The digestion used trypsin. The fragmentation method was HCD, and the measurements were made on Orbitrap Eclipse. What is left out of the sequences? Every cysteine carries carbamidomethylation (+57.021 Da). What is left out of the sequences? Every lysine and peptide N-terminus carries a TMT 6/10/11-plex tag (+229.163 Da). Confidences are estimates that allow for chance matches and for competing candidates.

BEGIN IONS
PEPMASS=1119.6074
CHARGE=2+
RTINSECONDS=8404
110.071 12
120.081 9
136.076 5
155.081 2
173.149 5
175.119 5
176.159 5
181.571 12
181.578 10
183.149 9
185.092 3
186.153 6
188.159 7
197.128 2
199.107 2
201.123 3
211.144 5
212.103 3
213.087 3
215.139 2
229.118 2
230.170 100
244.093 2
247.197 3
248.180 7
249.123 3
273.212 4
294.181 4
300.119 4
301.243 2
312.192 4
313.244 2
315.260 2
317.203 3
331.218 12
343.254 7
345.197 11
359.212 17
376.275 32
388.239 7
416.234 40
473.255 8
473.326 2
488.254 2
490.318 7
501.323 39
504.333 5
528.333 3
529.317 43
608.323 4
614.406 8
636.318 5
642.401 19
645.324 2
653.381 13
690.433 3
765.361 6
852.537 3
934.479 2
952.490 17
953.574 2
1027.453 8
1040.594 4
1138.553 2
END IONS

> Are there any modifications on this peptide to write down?
Yes, the following: deamidation on Q1.

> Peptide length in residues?
It contains 16 residues.

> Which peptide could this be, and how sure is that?
- Q[+0.9840]GLLPLTFADPSDYNK, 0.99

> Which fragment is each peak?
cleaved tag: 230.170
b3: 529.317
b2: 416.234
a3: 501.323
y1: 376.275
b4: 642.401
b1: 359.212
y6: 952.490
y3: 653.381
a1: 331.218
imm(F): 120.081
internal LP-CO: 183.149
a4: 614.406
y2: 490.318
a2: 388.239
imm(Y): 136.076
internal LP: 211.144
internal PLT: 312.192
internal DPS: 300.119
internal PLT-H2O: 294.181
internal PS: 185.092
internal DP: 213.087
internal TF: 249.123
b6: 852.537
internal LT-H2O: 197.128
y6-H2O: 934.479
internal LT: 215.139
y8: 1138.553
internal PLTFAD: 645.324

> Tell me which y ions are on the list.
y1, y2, y3, y6 and y8.

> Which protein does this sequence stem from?
Aconitate hydratase, mitochondrial (Aco2, Q99KI0), residues 702 to 717.

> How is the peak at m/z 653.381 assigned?
m/z 653.381 is identified as y3, representing the last 3 residues (YNK), charge 1+.